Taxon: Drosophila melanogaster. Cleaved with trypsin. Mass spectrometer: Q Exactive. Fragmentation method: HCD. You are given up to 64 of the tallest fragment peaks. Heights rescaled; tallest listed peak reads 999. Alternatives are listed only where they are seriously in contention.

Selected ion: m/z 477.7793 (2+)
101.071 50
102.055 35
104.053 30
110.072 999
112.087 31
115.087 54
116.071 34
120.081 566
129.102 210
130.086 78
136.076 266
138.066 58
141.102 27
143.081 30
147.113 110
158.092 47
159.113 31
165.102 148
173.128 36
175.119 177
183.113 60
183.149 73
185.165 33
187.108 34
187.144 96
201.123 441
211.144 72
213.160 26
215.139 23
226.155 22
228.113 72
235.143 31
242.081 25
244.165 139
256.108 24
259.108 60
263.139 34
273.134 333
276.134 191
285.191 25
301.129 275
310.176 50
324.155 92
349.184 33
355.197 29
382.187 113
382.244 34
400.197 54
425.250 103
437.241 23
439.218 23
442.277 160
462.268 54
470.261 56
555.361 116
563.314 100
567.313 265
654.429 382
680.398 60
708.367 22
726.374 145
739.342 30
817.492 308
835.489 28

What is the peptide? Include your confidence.
1. HYVLPLGR (prob. 99%)

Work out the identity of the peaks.
immonium H = 110.072, immonium R-NH3 = 112.087, immonium Y = 136.076, y1-NH3 = 158.092, y1 = 175.119, LP-CO internal = 183.149, VL-CO internal = 185.165, LP internal = 211.144, VL internal = 213.160, YV-CO internal = 235.143, YV internal = 263.139, a2 = 273.134, b2 = 301.129, b3-H2O = 382.187, b3 = 400.197, y4-NH3 = 425.250, y4 = 442.277, y5 = 555.361, y6 = 654.429, y7 = 817.492